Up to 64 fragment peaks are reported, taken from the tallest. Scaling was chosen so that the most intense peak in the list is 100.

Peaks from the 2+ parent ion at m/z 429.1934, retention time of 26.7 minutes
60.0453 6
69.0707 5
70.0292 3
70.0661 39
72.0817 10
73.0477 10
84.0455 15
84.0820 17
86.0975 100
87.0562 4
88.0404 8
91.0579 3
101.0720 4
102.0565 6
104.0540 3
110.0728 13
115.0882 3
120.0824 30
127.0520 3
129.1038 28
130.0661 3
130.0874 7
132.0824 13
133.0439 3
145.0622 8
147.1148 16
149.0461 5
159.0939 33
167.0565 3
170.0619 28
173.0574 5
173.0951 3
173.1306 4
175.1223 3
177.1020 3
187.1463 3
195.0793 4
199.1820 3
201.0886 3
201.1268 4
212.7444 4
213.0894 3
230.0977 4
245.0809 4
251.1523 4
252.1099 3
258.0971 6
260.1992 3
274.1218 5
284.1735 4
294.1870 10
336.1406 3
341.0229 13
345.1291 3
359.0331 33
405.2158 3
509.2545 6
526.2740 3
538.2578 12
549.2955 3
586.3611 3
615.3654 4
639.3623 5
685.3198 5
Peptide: DGFDEFK [55%]
Observed mass: 856.372 Da
Matched peaks: 120.0824 [F immonium] | 129.1038 [y1-H2O] | 84.0820 [K-NH3 immonium] | 147.1148 [y1] | 84.0455 [E-H2O immonium] | 538.2578 [y4] | 294.1870 [y2] | 88.0404 [a1] | 145.0622 [a2] | 130.0874 [y1-NH3] | 102.0565 [E immonium] | 173.0574 [b2] | 685.3198 [y5] | 405.2158 [y3-H2O]

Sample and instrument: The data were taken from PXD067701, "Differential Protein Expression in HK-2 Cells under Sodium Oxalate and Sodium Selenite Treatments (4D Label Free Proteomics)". organism=Homo sapiens. The sample: strain: HK-2; material: cells; treatment: sodium oxalate. Digestion was done with trypsin. Acquisition details: instrument Q Exactive, fragmentation HCD.